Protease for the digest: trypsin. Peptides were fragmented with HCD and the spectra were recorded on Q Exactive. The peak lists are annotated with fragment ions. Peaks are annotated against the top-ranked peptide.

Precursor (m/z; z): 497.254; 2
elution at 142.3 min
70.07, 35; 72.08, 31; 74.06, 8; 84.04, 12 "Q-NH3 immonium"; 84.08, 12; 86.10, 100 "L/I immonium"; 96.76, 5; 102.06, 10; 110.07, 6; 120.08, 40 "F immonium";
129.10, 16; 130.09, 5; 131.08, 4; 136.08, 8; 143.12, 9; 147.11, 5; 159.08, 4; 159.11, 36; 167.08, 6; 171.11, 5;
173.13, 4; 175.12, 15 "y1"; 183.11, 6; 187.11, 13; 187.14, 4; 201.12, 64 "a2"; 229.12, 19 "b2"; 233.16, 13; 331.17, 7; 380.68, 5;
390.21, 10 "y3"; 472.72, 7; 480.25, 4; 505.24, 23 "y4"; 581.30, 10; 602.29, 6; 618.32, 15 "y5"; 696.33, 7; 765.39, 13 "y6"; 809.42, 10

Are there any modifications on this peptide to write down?
No modification to report.

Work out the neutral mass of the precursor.
That works out to 992.493 Da: (m/z − 1.00728) × 2.

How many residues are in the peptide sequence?
The peptide is 8 residues long.

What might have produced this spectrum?
DIFIDSQR (prob. 0.99)

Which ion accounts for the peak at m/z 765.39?
For m/z 765.39, the assignment is y6: the last 6 residues (FIDSQR), charge 1+.

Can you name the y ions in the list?
y1, y3, y4, y5 and y6.

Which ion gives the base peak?
The annotation at m/z 86.10 is L/I immonium, which stands for the immonium ion of leucine or isoleucine.

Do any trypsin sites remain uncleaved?
The peptide contains none.